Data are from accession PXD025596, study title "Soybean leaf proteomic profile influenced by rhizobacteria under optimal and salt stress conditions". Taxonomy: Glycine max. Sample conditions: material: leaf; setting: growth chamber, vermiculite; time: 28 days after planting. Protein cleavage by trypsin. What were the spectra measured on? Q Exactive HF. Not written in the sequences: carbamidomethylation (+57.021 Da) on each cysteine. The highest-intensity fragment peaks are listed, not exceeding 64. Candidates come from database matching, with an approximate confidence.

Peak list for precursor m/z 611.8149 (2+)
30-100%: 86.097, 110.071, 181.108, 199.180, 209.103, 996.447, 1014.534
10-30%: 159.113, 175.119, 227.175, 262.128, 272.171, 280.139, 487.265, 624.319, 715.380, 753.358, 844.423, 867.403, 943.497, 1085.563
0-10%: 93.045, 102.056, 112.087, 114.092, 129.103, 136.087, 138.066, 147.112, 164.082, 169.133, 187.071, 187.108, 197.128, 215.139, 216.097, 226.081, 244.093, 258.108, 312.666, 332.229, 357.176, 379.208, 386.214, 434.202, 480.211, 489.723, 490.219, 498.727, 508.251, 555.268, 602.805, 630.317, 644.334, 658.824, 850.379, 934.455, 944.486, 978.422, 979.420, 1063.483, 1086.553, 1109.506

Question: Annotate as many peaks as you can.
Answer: y1+ +R = 175.119 | y2+ +P = 272.171 | y3+ +N = 386.214 | y4+ +T = 487.265 | y5+ +H = 624.319 | y5++ = 312.666 | y6+ +E = 753.358 | y7+ +N = 867.403 | y7++ = 434.202 | y8+ +E = 996.447 | y8++ = 498.727 | y9++ +I = 555.268 | b2+ +II = 227.175 | y7-NH3+ = 850.379 | y8-NH3+ = 979.420 | y8-H2O++ = 489.723 | y8-NH3++ = 490.219 | a2+ = 199.180 | precursor-H2O++ = 602.805 | internal TN = 216.097 | internal EN-H2O = 226.081 | internal EN = 244.093 | internal IEN = 357.176 | immonium L/I = 86.097 | immonium E = 102.056 | immonium H = 110.071 | immonium R-NH3 = 112.087

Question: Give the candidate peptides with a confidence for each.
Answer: IIENEHTNPR
Est. probability: 90%
Likely co-fragmented peptide: HAAVEAQGNAVR, 2+, precursor 611.82. Ions: b2+ = 209.103 | b3+ = 280.139 | b4+ = 379.208 | b5+ = 508.251 | y7+ = 715.380 | y8+ = 844.423 | y9+ = 943.497 | y10+ = 1014.534 | y11+ = 1085.563